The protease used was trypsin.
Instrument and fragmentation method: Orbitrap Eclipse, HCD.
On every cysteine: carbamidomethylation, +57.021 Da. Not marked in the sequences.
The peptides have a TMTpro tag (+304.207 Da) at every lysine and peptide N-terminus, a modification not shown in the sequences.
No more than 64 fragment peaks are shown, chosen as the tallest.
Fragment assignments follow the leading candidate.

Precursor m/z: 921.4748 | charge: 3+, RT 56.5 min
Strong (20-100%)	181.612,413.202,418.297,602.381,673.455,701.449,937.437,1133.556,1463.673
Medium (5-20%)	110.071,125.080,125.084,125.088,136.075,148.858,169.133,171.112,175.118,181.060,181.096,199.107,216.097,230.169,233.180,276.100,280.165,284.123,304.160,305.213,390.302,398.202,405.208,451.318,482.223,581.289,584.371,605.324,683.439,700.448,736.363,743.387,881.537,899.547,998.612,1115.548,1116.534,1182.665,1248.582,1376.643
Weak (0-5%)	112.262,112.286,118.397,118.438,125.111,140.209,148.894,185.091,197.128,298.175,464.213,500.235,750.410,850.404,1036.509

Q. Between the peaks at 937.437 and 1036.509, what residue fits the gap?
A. The residue matching the gap of 99.072 is valine (V), residue mass 99.068.

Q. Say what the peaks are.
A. y1 at 175.118, y2 at 304.160, y3 at 405.208, y5 at 605.324, y6 at 736.363, y7 at 850.404, y8 at 937.437, y9 at 1036.509, y10 at 1133.556, y11 at 1248.582, y12 at 1376.643, y13 at 1463.673, b1 at 418.297, b3 at 602.381, b4 at 701.449, b6 at 899.547, b7 at 998.612, y10-H2O at 1115.548, y10-NH3 at 1116.534, b3-H2O at 584.371, b4-H2O at 683.439, b6-H2O at 881.537, b9-H2O at 1182.665, a1 at 390.302, a4 at 673.455, internal-VP-CO at 169.133, internal-PT-CO at 171.112, internal-PT-H2O at 181.096, internal-PS at 185.091, internal-VP at 197.128, internal-PT at 199.107, internal-SQ at 216.097, internal-VPT-H2O at 280.165, internal-VPT at 298.175, internal-PVSN at 398.202, internal-PTVD at 413.202, internal-PTVDS at 500.235, intact tag at 305.213

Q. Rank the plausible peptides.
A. LPSVPTVDSVSQDPVSNMSITER - 99%